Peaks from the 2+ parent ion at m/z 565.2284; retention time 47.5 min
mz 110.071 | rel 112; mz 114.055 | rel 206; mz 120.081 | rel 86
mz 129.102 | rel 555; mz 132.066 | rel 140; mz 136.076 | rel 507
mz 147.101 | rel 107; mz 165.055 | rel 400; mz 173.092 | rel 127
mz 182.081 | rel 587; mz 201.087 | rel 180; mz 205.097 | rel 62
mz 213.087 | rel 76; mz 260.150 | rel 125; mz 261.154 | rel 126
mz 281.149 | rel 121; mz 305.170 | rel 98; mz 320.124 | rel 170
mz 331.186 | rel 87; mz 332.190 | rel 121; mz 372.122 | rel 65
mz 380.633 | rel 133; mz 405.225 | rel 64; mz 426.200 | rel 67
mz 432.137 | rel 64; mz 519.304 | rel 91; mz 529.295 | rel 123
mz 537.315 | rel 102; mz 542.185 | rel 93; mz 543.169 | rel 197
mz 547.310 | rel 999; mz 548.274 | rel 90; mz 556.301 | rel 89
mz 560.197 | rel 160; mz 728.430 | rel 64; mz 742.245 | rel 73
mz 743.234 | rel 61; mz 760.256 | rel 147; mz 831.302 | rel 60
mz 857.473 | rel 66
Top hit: QSDNDMSAVY
Chance of being right: 0.90
Other candidates: none found
PTMs: none; Calculated monoisotopic mass: 1128.4394 Da; Backbone bonds with an ion: 3 of 9; Source protein: Cytokine-like nuclear factor N-PAC (GLYR1, Q49A26); Residues: 539-548; Residues whose order the peaks leave open: Q1-D5, M6-A8
Annotated peaks:
immonium Y 136.076
y1+ 182.081
y2+ 281.149
internal SDND 432.137
b5-H2O+ 542.185
b5-NH3+ 543.169
b5+ 560.197
b7-H2O+ 760.256
b8-H2O+ 831.302

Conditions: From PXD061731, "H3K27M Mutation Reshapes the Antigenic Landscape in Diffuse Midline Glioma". The biological material was derived from Homo sapiens. The sample: strain: BT245; material: cells; genotype: H3K27M knockout (mutant H3F3A allele disrupted); health: diffuse midline glioma, H3K27-altered; treatment: untreated; medium: tumour stem medium; extract: HLA class I immunoprecipitation (W6/32). The peptides went into the measurement without being digested by a protease. Spectra were recorded on Orbitrap Exploris 480 using HCD fragmentation.